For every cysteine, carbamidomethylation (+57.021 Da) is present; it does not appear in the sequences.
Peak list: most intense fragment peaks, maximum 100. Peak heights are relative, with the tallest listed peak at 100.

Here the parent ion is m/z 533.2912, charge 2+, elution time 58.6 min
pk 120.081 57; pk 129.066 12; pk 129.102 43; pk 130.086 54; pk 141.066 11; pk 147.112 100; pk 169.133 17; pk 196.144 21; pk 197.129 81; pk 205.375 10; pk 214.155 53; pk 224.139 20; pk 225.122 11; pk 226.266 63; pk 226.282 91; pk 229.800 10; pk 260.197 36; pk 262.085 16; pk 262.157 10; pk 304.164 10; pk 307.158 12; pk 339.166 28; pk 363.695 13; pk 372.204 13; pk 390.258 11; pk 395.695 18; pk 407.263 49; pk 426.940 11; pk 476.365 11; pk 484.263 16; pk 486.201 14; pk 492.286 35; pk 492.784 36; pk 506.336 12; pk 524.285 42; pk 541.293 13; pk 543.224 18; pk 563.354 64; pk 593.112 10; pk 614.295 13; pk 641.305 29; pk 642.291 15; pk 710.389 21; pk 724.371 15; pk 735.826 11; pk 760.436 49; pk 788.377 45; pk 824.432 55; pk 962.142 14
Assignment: QLNM[Oxidation]GVFLK - near certain
Precursor error: -0.9 ppm
Cleavages seen: 7 of 8
Observed mass: 1064.568 Da
Identified fragments:
y1	147.11
y5	563.35
immonium F	120.08
y7	824.43
y1-NH3	130.09
a2	214.16
y3	407.26
y7-CH4SO	760.44
b7-H2O	788.38
y1-H2O	129.10
precursor-H2O++	524.29
y2	260.20
b6-H2O	641.31
b3-NH3	339.17
y6	710.39
b2-H2O	224.14
b5-NH3	543.22
int. NM[Oxidation]	262.09
b6-NH3	642.29
b4-NH3	486.20
y4	506.34
b2-NH3	225.12
int. GVF	304.16

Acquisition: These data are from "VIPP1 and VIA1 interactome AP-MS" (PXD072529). Species listed for the study: Synechocystis sp. PCC 6803 and Chlamydomonas reinhardtii. Experimental condition: extract: co-immunoprecipitation eluate, in-gel trypsin digest. Protein cleavage by trypsin. The spectra were recorded with HCD fragmentation.